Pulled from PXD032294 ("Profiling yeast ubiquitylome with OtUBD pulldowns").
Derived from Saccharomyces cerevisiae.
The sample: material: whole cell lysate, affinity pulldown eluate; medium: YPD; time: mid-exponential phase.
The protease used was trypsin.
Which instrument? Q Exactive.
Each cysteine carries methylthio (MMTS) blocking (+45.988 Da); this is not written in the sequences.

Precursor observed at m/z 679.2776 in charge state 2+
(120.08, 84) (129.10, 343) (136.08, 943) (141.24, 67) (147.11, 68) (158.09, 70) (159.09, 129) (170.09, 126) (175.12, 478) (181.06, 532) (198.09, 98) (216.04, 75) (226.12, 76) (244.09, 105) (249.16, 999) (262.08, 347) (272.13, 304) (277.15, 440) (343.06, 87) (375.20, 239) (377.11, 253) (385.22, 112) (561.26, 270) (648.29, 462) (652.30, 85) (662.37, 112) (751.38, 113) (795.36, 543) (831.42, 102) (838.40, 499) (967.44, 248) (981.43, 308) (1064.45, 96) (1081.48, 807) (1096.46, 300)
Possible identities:
  NM(ox)DWFSGENNK (99%)
Modifications: oxidation on M2 | Chemical formula: C57H80N16O21S | Mass error: +0.1 ppm | Share of listed intensity explained: 35% | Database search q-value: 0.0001 | Precursor neutral mass: 1356.541 Da | Stretches of unproven order: N1-M2, G7-E8
Explained peaks: immonium F at 120.08 | y1-H2O at 129.10 | y1 at 147.11 | immonium W at 159.09 | b2-CH4SO at 198.09 | b2 at 262.08 | y3 at 375.20 | b3 at 377.11 | y5 at 561.26 | y6 at 648.29 | y7 at 795.36 | y8 at 981.43 | y9 at 1096.46